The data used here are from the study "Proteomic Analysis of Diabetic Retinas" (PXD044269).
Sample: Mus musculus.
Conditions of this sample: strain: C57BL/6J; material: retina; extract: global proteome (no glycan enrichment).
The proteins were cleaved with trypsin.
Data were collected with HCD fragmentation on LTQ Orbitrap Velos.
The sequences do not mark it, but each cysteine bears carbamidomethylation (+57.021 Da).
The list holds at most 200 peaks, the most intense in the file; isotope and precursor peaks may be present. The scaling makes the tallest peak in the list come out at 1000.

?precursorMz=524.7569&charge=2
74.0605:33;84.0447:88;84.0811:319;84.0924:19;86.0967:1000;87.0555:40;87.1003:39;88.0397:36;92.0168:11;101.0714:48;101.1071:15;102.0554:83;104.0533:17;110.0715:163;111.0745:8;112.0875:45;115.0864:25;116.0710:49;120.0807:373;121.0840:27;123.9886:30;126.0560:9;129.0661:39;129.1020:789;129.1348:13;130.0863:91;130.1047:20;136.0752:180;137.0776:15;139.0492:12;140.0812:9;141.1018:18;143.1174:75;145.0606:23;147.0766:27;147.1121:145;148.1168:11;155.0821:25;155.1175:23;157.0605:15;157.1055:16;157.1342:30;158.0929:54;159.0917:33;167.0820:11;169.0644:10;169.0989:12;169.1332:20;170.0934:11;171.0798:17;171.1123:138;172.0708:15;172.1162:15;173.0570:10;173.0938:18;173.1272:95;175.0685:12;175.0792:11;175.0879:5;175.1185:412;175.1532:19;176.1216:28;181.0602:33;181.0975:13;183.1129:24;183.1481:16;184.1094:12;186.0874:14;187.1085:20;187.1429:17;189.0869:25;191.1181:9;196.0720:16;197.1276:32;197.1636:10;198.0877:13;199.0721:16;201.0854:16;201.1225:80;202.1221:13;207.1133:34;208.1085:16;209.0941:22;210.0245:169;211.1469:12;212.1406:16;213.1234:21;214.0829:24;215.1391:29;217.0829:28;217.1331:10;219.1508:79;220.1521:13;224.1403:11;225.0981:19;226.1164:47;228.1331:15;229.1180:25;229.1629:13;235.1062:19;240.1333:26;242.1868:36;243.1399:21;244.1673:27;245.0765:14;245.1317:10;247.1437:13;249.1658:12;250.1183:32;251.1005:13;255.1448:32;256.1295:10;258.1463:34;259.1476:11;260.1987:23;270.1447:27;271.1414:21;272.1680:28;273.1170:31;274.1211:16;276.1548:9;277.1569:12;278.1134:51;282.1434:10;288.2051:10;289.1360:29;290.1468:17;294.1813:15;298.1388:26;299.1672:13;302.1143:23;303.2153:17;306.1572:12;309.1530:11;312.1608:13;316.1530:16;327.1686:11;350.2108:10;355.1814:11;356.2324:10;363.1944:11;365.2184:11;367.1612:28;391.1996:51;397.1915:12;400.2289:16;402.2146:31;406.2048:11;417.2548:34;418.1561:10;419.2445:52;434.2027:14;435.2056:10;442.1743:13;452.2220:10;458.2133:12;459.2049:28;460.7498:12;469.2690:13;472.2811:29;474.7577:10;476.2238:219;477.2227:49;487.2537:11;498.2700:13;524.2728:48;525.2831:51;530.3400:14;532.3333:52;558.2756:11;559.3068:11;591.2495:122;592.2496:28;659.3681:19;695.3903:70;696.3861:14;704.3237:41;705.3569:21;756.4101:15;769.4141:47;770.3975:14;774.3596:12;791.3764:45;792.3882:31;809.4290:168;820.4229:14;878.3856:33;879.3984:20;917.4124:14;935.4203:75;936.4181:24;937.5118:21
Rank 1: LGSSLDWDR (prob. 99%)
Mods: none | Chemical formula: C45H69N13O16 | Error: +0.7 ppm | Matched intensity: 32% | Bond coverage: 8 of 8 | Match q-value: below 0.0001 | Species: Mus musculus | Neutral mass: 1047.499 Da | Order not fixed by the main ion series: none
Peak annotations: {"175.1185": "y1 +R", "290.1468": "y2 +D", "476.2238": "y3 +W", "591.2495": "y4 +D", "704.3237": "y5 +L", "791.3764": "y6 +S", "878.3856": "y7 +S", "935.4203": "y8 +G", "171.1123": "b2 +LG", "258.1463": "b3 +S", "158.0929": "y1-NH3", "273.1170": "y2-NH3", "458.2133": "y3-H2O", "459.2049": "y3-NH3", "917.4124": "y8-H2O", "240.1333": "b3-H2O", "327.1686": "b4-H2O", "143.1174": "a2", "86.0967": "imm. L/I", "88.0397": "imm. D", "112.0875": "imm. R-NH3", "159.0917": "imm. W", "87.1003": "imm. L/I+i", "172.1162": "b2+i", "176.1216": "y1+i", "259.1476": "b3+i", "477.2227": "y3+i", "592.2496": "y4+i", "936.4181": "y8+i"}